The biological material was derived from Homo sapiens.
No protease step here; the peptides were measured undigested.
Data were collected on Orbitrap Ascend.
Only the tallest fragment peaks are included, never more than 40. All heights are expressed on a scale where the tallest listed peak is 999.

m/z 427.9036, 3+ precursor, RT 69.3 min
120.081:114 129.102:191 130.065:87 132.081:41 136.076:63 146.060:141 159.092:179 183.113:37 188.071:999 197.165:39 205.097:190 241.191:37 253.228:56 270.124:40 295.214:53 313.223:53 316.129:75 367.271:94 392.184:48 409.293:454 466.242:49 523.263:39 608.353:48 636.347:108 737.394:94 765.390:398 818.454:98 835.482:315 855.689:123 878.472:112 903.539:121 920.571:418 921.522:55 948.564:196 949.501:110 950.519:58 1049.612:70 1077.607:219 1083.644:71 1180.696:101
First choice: KAIPRPDGIEW (strong)
PTMs: none | Molecular formula: C59H92N16O16 | Monoisotopic mass: 1280.6877 Da | Explained intensity: 36% | Cleavages seen: 4 of 10 | From protein: Poly(A) RNA polymerase GLD2 (TENT2, Q6PIY7) | Protein positions: 415-425 | Protein's organism: Homo sapiens | Measured neutral mass: 1280.689 Da | Order taken from the database: K1-I3, P4-G8
Fragment ions: 205.10 y1 | 313.22 b3 | 835.48 b8 | 948.56 b9 | 1077.61 b10 | 316.13 y2-H2O | 183.11 b2-NH3 | 295.21 b3-H2O | 818.45 b8-NH3 | 920.57 a9 | 1049.61 a10 | 466.24 PRPD internal | 523.26 PRPDG internal | 636.35 PRPDGI internal | 159.09 immonium W